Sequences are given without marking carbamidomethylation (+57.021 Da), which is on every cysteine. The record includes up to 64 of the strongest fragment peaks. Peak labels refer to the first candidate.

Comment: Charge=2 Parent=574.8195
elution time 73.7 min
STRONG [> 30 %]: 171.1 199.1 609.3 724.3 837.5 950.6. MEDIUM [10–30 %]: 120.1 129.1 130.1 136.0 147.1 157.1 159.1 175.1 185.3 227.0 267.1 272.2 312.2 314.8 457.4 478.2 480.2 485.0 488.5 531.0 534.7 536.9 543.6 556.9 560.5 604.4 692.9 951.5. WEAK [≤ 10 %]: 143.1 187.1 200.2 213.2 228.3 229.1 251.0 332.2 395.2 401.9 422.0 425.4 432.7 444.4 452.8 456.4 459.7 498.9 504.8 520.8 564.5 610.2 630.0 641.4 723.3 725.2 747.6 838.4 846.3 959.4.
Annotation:
120.1: imm F
157.1: y_1-H2O+
171.1: a_2+
175.1: y_1+
199.1: b_2+
312.2: b_3+
425.4: b_4+
480.2: y_4+
609.3: y_5+
610.2: y_5+ isotope
641.4: a_6+
724.3: y_6+
725.2: y_6+ isotope
837.5: y_7+
838.4: y_7+ isotope
950.6: y_8+
951.5: y_8+ isotope
Best candidate: VVIIDEFTGR
P(correct): 99%
Molecular formula: C52H85N13O16
Precursor mass error: +0.6 ppm
Share of listed intensity explained: 54%
Cleavages seen: 6 of 9
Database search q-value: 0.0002
Observed mass: 1147.624 Da
Order not fixed by the main ion series: F7-G9

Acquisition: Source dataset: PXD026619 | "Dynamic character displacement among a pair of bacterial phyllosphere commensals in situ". Species listed for the study: Rhizobium sp. Leaf68 and Sphingomonas sp. Leaf257. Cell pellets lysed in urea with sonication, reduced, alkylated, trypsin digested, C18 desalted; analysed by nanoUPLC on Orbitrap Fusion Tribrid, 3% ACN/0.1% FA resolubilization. Proteolysis: trypsin. Instrument: Orbitrap Fusion, HCD. Low-resolution MS/MS; allow 0.5 m/z on fragment masses.